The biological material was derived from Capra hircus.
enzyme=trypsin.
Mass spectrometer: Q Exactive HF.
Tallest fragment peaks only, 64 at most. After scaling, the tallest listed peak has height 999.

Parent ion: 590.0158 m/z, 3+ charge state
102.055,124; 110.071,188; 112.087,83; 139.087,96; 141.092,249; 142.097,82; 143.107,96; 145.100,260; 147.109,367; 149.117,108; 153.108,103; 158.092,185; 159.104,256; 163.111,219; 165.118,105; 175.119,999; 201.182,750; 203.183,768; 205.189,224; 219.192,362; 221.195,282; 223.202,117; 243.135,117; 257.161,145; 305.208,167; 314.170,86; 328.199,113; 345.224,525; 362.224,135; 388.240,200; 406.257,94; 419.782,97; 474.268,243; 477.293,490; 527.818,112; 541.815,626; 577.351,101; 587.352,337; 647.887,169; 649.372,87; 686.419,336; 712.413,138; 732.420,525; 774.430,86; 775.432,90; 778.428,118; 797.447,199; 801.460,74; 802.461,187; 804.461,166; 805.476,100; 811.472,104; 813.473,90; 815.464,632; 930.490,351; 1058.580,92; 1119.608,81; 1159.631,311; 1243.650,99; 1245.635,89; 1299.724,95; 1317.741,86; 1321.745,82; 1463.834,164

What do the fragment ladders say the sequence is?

The precursor m/z of 590.0158 at charge 3+ translates to a neutral mass of 1767.026 Da.

Stepping through the y ions from the C-terminus, beginning from water plus a proton (19.018):
y1 175.119: +156.101 = R
y3 345.224: +170.105 = a gap that may be A + V, or G + L/I (this step gives no order)
y4 474.268: +129.044 = E
y5 587.352: +113.084 = L/I
y6 686.419: +99.067 = V
y7 815.464: +129.045 = E
y8 930.490: +115.026 = D
Beyond the last y ion, up to the whole peptide (MH+): 837.54 = a gap that may be K(+304.21) + T, after taking off the terminal +304.21 (this step gives no order)

Reading, N- to C-terminus: (837.54 Da)DEVLE(170.105 Da)R (unresolved stretches are given as masses). Read L as L or I.

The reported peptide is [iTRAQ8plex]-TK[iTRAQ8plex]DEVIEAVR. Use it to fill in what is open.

- [iTRAQ8plex]-TK[iTRAQ8plex]: calculated 837.553, observed 837.54
- AV: calculated 170.106, observed 170.105
Calculated mass 1767.035 Da; observed 1767.026 Da.

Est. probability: 0.99
Ions assigned:
175.119,y(1)+
815.464,y(7)+
541.815,b(4)++
345.224,y(3)+
477.293,b(3)++
930.490,y(8)+
587.352,y(5)+
686.419,y(6)+
474.268,y(4)+
797.447,y(7)-H2O+
158.092,y(1)-NH3+
647.887,b(6)++
257.161,y(2)-NH3+
712.413,b(7)++
102.055,Imm-E
243.135,int IE
328.199,y(3)-NH3+
419.782,b(2)++
406.257,b(1)+
314.170,int IEA
112.087,Imm-R-NH3